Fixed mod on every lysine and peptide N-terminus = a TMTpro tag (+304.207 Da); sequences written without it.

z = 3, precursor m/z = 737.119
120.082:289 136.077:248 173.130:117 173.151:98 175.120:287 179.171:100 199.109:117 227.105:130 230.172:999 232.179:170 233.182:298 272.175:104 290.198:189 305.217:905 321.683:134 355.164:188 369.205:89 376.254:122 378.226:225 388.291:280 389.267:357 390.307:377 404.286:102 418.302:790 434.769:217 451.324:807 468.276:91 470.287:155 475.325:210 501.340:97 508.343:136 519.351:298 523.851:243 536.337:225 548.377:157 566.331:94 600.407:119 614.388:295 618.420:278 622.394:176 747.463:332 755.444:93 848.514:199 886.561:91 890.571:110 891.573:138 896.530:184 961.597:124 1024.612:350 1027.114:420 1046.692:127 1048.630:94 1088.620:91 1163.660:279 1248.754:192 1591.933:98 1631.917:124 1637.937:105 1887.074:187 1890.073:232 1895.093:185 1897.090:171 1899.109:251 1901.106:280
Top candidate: ITVETLSDKYK
Estimated probability: 0.99
Modified residues: only the fixed ones
Formula: C82[13C]21H172N16[15N]6O29
Theoretical neutral mass: 2208.3187 Da
Share of listed intensity explained: 41%
Backbone bonds with an ion: 10 of 10
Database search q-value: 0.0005
Species: Mus musculus
Precursor neutral mass: 2208.335 Da
Identified fragments: 305.217 -> tag ion | 451.324 -> y1 | 418.302 -> b1 | 390.307 -> a1 | 747.463 -> b4 | 519.351 -> b2 | 614.388 -> y2 | 1163.660 -> b8 | 618.420 -> b3 | 136.077 -> imm. Y | 523.851 -> y3^2 | 848.514 -> b5 | 1248.754 -> y5 | 896.530 -> y10^2 | 1046.692 -> y3 | 961.597 -> b6 | 600.407 -> b3-H2O | 1591.933 -> y8 | 501.340 -> b2-H2O | 1048.630 -> b7

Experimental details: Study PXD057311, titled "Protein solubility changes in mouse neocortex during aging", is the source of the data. The sample is from Mus musculus. Experimental condition: run type: fraction series; material: neocortex; fraction: basic pH fraction 20. The digesting enzyme was trypsin. The fragmentation method was HCD, and the measurements were made on Orbitrap Exploris 480.